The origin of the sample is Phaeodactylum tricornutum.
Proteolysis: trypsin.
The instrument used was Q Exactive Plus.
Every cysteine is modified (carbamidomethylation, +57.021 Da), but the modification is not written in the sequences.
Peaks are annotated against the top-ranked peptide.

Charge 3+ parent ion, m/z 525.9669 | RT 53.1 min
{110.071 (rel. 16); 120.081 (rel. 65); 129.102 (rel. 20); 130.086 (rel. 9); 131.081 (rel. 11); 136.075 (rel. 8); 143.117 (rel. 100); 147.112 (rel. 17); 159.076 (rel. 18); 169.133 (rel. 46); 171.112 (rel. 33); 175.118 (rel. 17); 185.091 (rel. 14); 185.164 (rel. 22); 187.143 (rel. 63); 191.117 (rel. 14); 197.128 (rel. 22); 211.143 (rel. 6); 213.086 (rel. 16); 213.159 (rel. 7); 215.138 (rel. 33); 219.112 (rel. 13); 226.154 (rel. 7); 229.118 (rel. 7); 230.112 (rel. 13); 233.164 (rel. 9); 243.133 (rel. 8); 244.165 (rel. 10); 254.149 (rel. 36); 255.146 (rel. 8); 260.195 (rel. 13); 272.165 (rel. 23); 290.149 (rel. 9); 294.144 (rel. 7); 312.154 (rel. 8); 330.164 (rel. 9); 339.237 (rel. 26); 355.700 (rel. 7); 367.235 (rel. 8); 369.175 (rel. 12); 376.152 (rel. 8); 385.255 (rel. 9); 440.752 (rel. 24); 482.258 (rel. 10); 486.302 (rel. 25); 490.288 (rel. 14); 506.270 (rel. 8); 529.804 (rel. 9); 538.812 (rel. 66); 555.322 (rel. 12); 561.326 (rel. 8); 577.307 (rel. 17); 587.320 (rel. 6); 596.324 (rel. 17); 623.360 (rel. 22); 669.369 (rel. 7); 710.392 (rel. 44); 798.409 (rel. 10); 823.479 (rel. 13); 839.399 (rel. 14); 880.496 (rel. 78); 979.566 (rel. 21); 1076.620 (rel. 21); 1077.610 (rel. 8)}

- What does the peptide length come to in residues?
  Residues: 15.

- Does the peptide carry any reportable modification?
  The answer is no.

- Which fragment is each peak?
  175.118: y1, 385.255: y3, 486.302: y4, 623.360: y5, 710.392: y6, 355.700: y6^2, 823.479: y7, 880.496: y8, 440.752: y8^2, 979.566: y9, 490.288: y9^2, 1076.620: y10, 538.812: y10^2, 171.112: b2, 596.324: b12^2, 255.146: y2-NH3, 529.804: y10-H2O^2, 254.149: b3-H2O, 367.235: b4-H2O, 482.258: b5-H2O, 587.320: b12-H2O^2, 143.117: a2, 244.165: a3, 169.133: PV-CO internal, 185.091: DP-CO internal, 187.143: LT-CO internal, 197.128: PV internal, 211.143: LP internal, 213.086: DP internal, 215.138: LT internal, 229.118: LD internal, 312.154: DPV internal, 330.164: TLD internal, 369.175: DPVG internal, 110.071: H immonium

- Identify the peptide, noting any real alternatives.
    GLTLDPVGLSHTLPR: 0.99

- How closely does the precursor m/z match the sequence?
  The calculated m/z is 525.9666, so the error is +0.5 ppm.

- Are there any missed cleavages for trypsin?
  Missed cleavages: none.

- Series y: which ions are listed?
  y1, y3, y4, y5, y6, y7, y8, y9 and y10.

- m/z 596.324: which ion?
  Peak at m/z 596.324, assigned b12^2: the first 12 residues (GLTLDPVGLSHT), charge 2+.